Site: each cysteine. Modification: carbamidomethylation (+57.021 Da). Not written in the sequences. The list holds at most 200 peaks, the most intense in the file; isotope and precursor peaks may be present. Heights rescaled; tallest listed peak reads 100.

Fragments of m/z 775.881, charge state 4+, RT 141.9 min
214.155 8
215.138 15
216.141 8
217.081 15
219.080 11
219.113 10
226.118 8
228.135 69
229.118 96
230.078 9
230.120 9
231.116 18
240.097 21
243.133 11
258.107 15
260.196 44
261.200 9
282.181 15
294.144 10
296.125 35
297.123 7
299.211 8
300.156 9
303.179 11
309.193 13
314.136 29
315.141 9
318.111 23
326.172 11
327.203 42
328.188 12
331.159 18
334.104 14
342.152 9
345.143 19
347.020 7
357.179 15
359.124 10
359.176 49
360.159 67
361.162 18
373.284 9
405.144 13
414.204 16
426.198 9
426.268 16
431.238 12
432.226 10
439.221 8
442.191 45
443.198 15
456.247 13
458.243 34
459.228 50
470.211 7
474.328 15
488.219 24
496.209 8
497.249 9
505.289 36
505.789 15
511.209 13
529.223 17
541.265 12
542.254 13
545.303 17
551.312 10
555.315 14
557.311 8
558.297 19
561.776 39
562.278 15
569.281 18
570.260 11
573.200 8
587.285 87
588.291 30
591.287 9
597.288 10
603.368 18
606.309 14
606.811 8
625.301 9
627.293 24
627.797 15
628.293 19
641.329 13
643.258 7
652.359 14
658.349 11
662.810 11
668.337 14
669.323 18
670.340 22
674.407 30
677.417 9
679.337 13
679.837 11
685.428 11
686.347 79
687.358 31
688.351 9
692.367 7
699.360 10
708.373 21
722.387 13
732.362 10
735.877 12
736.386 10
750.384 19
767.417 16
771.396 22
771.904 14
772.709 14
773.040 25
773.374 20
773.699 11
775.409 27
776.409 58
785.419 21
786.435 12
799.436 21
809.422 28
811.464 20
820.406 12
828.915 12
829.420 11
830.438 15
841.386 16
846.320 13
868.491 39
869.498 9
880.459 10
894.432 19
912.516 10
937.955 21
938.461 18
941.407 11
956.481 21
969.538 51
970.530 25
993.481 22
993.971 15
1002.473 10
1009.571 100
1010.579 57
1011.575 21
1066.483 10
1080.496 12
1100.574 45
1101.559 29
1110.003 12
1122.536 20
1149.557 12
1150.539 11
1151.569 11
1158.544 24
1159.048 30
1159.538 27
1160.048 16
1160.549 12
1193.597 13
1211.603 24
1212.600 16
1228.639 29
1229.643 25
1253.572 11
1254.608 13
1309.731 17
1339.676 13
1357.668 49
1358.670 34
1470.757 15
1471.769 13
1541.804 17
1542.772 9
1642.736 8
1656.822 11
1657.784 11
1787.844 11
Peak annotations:
- y_2 +LK, 260.196
- y_3 +I, 373.284
- y_4 +T, 474.328
- y_5 +E, 603.368
- y_6 +A, 674.407
- y_7 +H, 811.464
- y_8 +G, 868.491
- y_9 +T, 969.538
- y_10 +M, 1100.574
- y_11 +Q, 1228.639
- y_12 +E, 1357.668
- y_12++, 679.337
- y_13 +L, 1470.757
- y_13++, 735.877
- y_14 +A, 1541.804
- y_14++, 771.396
- y_15 +D, 1656.822
- y_15++, 828.915
- y_16 +M, 1787.844
- y_16++, 894.432
- y_17++ +S, 937.955
- y_18+++ +Q, 668.337
- y_19++ +E, 1066.483
- y_20++ +S, 1110.003
- y_21++ +P, 1158.544
- y_21+++, 772.709
- b_2 +VE, 229.118
- b_3 +M, 360.159
- b_4 +V, 459.228
- b_5 +Q, 587.285
- b_6 +V, 686.347
- b_7 +V, 785.419
- y_11-NH3, 1211.603
- y_11-NH3++, 606.309
- y_12-H2O, 1339.676
- y_12-H2O++, 670.340
- y_15-NH3++, 820.406
- y_18-NH3++, 993.481
- y_21-H2O++, 1149.557
- b_3-H2O, 342.152
- b_5-H2O, 569.281
- b_5-NH3, 570.260
- b_6-NH3, 669.323
- b_7-H2O, 767.417
- TI internal, 215.138
- SE internal, 217.081
- SM internal, 219.080
- VQ internal, 228.135
- MV internal, 231.116
- EQ-H2O internal, 240.097
- LE internal, 243.133
- EQ internal, 258.107
- PSE-H2O internal, 296.125
- DAL internal, 300.156
- PSE internal, 314.136
- MDA internal, 318.111
- VQV internal, 327.203
- SMD internal, 334.104
- SEQ internal, 345.143
- MVQ internal, 359.176
- SMDA internal, 405.144
- VQVV internal, 426.268
- PSEQ internal, 442.191
- MVQV internal, 458.243
- EMVQ internal, 488.219
- PSEQS internal, 529.223
- b_2 isotope, 230.120
- y_2 isotope, 261.200
- PSE internal isotope, 315.141
- b_3 isotope, 361.162
- PSEQ internal isotope, 443.198
- b_5 isotope, 588.291
- y_11-NH3++ isotope, 606.811
- y_12++ isotope, 679.837
- y_14++ isotope, 771.904
- y_21+++ isotope, 773.040
- y_21+++ 2nd isotope, 773.374
- y_15++ isotope, 829.420
- y_8 isotope, 869.498
- y_17++ isotope, 938.461
- y_21++ isotope, 1159.048
- y_11-NH3 isotope, 1212.600
- y_11 isotope, 1229.643
- y_12 isotope, 1358.670
- y_13 isotope, 1471.769
Proposed sequence: VEMVQVVPSEQSMDALEQMTGHAETILK
Est. probability: 0.99
Share of listed intensity explained: 58%
Bonds covered: 25 of 27
Protein: Serine--tRNA ligase (serS, Q1LQJ5)
Location: 293-320
Observed mass: 3099.495 Da

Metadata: Species sampled: Cupriavidus metallidurans CH34. Ultrasonication, ultracentrifugation into soluble and membrane fractions, SP3 digestion with trypsin/Lys-C, C18 cleanup; 180 min nanoLC gradient, Orbitrap Exploris 480 with FAIMS, label-free. The sample: medium: Tris-buffered mineral salt medium with sodium gluconate. Cleaved with trypsin. The measurements used Orbitrap Exploris 480 as the mass spectrometer and HCD for fragmentation.